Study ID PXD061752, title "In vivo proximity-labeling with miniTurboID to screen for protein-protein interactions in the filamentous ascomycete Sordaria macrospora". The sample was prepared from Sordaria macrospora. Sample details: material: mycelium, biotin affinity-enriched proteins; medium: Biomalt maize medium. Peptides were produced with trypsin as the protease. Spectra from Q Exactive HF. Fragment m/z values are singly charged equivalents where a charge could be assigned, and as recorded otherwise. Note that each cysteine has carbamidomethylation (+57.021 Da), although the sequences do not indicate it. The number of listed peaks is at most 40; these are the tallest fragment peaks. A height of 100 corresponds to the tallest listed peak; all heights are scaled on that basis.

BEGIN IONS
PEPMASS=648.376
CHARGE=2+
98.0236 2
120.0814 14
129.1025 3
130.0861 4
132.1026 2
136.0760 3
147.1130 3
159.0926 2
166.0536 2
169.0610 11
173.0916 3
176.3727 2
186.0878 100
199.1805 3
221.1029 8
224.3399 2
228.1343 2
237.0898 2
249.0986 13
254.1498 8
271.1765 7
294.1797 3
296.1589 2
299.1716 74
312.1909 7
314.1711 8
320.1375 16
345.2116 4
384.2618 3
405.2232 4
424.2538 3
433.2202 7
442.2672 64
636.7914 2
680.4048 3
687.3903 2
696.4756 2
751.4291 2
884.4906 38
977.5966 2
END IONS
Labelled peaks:
147.1130,y1 +K
345.2116,y3 +PT
442.2672,y4 +P
884.4906,y8
186.0878,b2 +AN
299.1716,b3 +L
129.1025,y1-H2O
130.0861,y1-NH3
424.2538,y4-H2O
169.0610,b2-NH3
271.1765,a3
228.1343,NL internal
294.1797,IPT-H2O internal
296.1589,PPT internal
312.1909,IPT internal
Candidate: ANLIPTLMPPTK
Chance of being right: 0.99
Calculated monoisotopic mass: 1294.7319 Da
Bond coverage: 6 of 11
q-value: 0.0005
From protein: Nucleoporin POM33 (SMACR_00774, A0A8S8ZVA8)
Residues: 135-146
Species: Sordaria macrospora
Precursor neutral mass: 1294.737 Da
Order not fixed by the main ion series: A1-N2, P5-M8, P10-T11